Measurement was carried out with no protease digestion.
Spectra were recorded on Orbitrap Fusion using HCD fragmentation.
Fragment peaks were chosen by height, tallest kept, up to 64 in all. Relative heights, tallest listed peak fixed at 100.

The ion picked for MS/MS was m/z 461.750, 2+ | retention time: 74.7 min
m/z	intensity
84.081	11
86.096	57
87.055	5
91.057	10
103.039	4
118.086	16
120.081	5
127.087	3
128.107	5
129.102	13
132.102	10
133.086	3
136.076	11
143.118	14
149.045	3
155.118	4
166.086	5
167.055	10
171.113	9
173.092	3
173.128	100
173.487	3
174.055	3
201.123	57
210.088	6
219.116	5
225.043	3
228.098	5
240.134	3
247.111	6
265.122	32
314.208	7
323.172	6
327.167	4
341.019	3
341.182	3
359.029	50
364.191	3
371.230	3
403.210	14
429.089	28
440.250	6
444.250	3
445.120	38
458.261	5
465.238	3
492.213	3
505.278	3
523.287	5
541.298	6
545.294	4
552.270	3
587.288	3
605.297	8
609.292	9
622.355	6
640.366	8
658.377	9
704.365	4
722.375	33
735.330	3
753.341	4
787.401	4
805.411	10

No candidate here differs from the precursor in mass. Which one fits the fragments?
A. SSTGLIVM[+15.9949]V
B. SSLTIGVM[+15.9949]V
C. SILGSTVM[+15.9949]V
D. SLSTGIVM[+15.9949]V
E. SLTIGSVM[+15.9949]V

Final answer: C, SILGSTVM[+15.9949]V.

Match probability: 85%
Lower-ranked matches: SLIGSSLM[+15.9949]V [10%]
Peak identities, taking the likeliest candidate: [(173.128, "a2"), (201.123, "b2"), (86.096, "Imm-L/I"), (722.375, "y7"), (265.122, "y2"), (118.086, "y1"), (143.118, "internal LG-CO"), (805.411, "b8"), (658.377, "b7"), (171.113, "internal LG"), (609.292, "y6"), (640.366, "b7-H2O"), (314.208, "b3"), (440.250, "b5-H2O"), (541.298, "b6-H2O"), (247.111, "y2-H2O"), (458.261, "b5"), (787.401, "b8-H2O"), (545.294, "y6-CH4SO"), (704.365, "y7-H2O"), (465.238, "y4"), (371.230, "b4"), (364.191, "y3"), (552.270, "y5")]